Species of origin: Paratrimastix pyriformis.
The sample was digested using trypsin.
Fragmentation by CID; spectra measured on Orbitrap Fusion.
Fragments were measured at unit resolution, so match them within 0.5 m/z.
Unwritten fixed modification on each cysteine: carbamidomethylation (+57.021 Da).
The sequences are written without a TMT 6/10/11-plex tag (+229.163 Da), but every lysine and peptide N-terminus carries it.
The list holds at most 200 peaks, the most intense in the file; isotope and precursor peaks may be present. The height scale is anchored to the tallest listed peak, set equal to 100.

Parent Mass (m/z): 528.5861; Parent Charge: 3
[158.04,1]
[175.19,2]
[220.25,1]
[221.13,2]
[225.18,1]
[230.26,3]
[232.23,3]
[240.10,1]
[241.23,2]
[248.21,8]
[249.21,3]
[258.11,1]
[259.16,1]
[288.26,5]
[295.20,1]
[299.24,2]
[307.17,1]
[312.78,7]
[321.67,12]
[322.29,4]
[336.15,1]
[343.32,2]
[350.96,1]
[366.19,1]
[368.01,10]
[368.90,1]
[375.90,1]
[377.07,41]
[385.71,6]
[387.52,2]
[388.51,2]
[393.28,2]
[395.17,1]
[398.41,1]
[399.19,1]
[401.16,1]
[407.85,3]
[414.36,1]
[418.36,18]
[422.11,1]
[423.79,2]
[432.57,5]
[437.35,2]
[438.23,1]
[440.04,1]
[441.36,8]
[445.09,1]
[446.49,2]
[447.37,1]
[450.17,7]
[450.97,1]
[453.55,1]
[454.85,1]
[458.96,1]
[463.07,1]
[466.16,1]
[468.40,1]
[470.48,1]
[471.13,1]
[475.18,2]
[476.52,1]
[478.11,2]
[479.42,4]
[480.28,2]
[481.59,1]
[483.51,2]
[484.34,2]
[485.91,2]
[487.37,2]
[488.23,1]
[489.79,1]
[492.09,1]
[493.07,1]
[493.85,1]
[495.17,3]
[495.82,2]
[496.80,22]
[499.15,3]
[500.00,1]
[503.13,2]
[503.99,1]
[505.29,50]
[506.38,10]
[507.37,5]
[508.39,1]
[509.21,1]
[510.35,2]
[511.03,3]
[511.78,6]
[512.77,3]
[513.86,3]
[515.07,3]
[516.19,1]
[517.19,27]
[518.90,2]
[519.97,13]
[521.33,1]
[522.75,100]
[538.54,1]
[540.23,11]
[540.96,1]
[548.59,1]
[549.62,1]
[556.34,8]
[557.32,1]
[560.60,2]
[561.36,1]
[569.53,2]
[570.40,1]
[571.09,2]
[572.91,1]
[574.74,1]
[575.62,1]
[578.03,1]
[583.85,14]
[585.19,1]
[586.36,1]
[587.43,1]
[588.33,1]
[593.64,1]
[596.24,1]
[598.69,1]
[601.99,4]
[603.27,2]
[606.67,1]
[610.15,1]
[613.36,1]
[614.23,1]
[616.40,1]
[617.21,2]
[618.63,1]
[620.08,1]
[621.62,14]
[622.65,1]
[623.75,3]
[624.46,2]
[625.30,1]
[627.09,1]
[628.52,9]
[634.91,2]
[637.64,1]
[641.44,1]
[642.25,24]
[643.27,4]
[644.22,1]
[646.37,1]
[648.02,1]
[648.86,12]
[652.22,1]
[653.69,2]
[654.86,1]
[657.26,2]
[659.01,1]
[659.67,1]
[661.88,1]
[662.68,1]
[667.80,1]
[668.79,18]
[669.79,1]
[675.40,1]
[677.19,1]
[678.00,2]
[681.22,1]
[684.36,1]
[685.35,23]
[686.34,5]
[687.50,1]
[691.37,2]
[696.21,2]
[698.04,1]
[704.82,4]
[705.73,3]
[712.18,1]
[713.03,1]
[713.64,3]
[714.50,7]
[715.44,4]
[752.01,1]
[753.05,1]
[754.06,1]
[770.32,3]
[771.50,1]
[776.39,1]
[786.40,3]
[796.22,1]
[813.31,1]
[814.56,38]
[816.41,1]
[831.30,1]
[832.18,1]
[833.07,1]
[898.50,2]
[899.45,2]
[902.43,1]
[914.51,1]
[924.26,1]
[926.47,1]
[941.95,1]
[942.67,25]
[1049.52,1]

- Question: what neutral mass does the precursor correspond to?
  In daltons, 1582.736, from (m/z − 1.00728) × 3.

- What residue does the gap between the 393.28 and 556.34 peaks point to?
  Difference 163.06, in line with tyrosine (Y) (residue mass 163.06).

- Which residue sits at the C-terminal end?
  R, that is, arginine.

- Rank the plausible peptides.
  YYEEQHSWGR
Match probability: 0.99

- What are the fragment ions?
  175.19: y1, 232.23: y2, 321.67: y5²⁺, 377.07: y6-H2O²⁺ or y6-NH3²⁺, 385.71: y6²⁺, 393.28: b1, 418.36: y3, 487.37: y4-H2O, 488.23: y4-H2O 13C, 505.29: y4, 506.38: y4 13C, 522.75: prec-H2O³⁺, 540.23: b6²⁺, 556.34: b2, 557.32: b2 13C, 583.85: b7²⁺, 642.25: y5, 643.27: y5 13C, 685.35: b3, 686.34: b3 13C, 770.32: y6, 771.50: y6 13C, 814.56: b4, 899.45: y7, 942.67: b5

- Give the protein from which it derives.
  Nuclear pore complex protein (PAPYR_4894, A0ABQ8UQW8), residues 78 to 87.

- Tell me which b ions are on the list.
  b1, b2, b3, b4, b5, b6 and b7.

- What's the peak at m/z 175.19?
  m/z: 175.19 | Ion: y1 | Description: the last residue (R), charge 1+

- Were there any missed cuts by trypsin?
  No missed sites.